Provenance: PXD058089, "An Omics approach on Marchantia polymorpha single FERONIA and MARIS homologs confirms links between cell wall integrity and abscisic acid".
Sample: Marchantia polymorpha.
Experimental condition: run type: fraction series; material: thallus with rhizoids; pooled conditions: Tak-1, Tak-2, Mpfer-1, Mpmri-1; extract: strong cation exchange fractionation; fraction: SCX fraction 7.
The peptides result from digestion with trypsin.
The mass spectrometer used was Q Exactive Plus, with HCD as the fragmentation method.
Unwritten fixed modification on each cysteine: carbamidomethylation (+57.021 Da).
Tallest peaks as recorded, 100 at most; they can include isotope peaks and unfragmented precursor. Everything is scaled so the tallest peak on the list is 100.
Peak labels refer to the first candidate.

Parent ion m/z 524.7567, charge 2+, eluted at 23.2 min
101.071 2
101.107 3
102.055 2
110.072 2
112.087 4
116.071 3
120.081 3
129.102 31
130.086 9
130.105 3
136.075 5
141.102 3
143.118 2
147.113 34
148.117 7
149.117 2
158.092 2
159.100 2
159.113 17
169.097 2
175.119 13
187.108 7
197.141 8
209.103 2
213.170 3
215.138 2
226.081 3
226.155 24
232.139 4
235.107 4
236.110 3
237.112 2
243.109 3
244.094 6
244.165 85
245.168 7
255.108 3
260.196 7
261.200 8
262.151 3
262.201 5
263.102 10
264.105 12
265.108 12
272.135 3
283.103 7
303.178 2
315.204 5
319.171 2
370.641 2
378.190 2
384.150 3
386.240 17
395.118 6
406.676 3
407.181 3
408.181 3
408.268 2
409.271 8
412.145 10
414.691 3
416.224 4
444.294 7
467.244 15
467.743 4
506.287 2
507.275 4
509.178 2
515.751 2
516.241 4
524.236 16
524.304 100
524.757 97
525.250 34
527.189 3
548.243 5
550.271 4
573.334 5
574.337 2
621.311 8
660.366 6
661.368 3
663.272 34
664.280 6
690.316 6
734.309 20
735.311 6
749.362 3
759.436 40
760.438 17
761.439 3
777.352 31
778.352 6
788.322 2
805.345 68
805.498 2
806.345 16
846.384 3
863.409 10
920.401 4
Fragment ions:
ion	m/z
precursor 2+	524.757
y2	244.165
b7	805.345
b5	663.272
y1	147.113
y1-H2O	129.102
a7	777.352
y2-H2O	226.155
b6	734.309
y4	386.240
b7 13C	806.345
y8 2+	467.244
int FD	263.102
y1-NH3	130.086
y1 13C	148.117
y2 13C	245.168
b5 13C	664.280
a7 13C	778.352
b6 13C	735.311
y3	315.204
b4	548.243
imm(R-NH3)	112.087
int FD-CO	235.107
precursor-NH3 2+	516.241
y8 2+ 13C	467.743
b2-NH3	255.108
b3-NH3	384.150
imm(F)	120.081
y1-H2O 13C	130.105
b2	272.135
int AP-CO	141.102
imm(K)	101.107
imm(E)	102.055
b7-NH3	788.322
precursor-H2O 2+	515.751
int AP	169.097
What it could be:
1) DREFDAAPK (99%)
PTMs: none; Formula: C45H69N13O16; Calculated mass: 1047.4985 Da; Error: +0.3 ppm; Cleavages seen: 7 of 8; Precursor neutral mass: 1047.499 Da